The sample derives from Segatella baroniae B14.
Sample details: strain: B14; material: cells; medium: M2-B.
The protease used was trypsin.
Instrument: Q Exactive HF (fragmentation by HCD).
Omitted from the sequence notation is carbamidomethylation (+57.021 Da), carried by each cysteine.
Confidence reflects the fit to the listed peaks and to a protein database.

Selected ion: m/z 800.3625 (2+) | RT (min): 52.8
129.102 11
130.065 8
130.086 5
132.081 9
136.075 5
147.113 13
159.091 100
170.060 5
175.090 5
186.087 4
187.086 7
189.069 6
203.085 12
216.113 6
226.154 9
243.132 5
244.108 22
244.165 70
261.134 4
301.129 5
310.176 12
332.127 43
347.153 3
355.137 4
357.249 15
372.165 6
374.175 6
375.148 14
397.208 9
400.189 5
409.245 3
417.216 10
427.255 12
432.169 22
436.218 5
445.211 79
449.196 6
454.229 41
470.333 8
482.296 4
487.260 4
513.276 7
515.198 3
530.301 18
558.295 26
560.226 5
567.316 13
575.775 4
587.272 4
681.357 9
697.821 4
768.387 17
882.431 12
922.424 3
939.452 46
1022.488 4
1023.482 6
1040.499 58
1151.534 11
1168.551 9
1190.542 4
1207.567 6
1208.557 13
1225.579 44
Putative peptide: MGWGQTGNSNIGSYK
Assignment confidence: 99%
Other contenders: n/a
Molecular formula: C68H102N20O23S
Error: -2.7 ppm
Intensity explained: 58%
Bonds covered: 13 of 14
Protein match: TonB-dependent receptor, plug (PBR_0363, D8DY14)
Measured neutral mass: 1598.710 Da
Residues the ladder does not order: M1-G2
Identified fragments:
129.102 11 y1-H2O
130.065 8 none
130.086 5 y1-NH3
132.081 9 none
136.075 5 imm(Y)
147.113 13 y1
159.091 100 imm(W)
170.060 5 none
175.090 5 none
186.087 4 int GQ
187.086 7 none
189.069 6 b2
203.085 12 none
216.113 6 int GW-CO
226.154 9 none
243.132 5 none
244.108 22 int GW
244.165 70 none
261.134 4 none
301.129 5 int GWG
310.176 12 y2
332.127 43 none
347.153 3 a3
355.137 4 none
357.249 15 none
372.165 6 int WGQ
374.175 6 none
375.148 14 b3
397.208 9 y3
400.189 5 none
409.245 3 none
417.216 10 none
427.255 12 none
432.169 22 b4
436.218 5 y4-H2O
445.211 79 none
449.196 6 none
454.229 41 y4
470.333 8 none
482.296 4 none
487.260 4 none
513.276 7 none
515.198 3 none
530.301 18 none
558.295 26 none
560.226 5 b5
567.316 13 y5
575.775 4 y11-H2O^2
587.272 4 none
681.357 9 y6
697.821 4 y13-NH3^2
768.387 17 y7
882.431 12 y8
922.424 3 y9-NH3
939.452 46 y9
1022.488 4 y10-H2O
1023.482 6 y10-NH3
1040.499 58 y10
1151.534 11 y11-NH3
1168.551 9 y11
1190.542 4 none
1207.567 6 y12-H2O
1208.557 13 y12-NH3
1225.579 44 y12